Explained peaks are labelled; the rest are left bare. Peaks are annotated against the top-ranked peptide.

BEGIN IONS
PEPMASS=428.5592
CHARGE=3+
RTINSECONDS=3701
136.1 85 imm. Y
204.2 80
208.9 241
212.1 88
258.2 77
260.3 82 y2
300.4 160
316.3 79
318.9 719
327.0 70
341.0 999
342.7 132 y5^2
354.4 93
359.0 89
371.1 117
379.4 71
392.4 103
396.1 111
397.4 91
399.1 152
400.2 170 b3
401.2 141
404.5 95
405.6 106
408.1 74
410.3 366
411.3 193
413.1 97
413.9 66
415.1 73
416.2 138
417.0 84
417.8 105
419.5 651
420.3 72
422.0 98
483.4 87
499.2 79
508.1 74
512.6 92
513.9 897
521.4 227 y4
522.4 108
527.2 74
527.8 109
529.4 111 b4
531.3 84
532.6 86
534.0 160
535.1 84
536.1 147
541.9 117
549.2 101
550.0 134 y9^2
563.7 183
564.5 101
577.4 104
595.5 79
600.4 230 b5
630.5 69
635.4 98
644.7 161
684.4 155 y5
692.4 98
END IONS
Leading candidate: (+57.02)-KVDEAYNFLK, 20%; K(+57.02)VDEAYNFLK, 15%

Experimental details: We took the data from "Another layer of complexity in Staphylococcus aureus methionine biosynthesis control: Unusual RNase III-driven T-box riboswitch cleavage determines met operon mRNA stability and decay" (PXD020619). Taxon: Staphylococcus aureus subsp. aureus str. Newman. Experimental condition: strain: Newman; material: cells; medium: chemically defined medium without methionine; treatment: methionine addition after methionine deprivation; dose: 10 mM methionine; time: 60 min after methionine addition; method: Orbitrap Elite, label-free. Protein digestion was performed with trypsin. Fragmentation technique: CID. The fragment scans are low resolution (about ±0.5 m/z).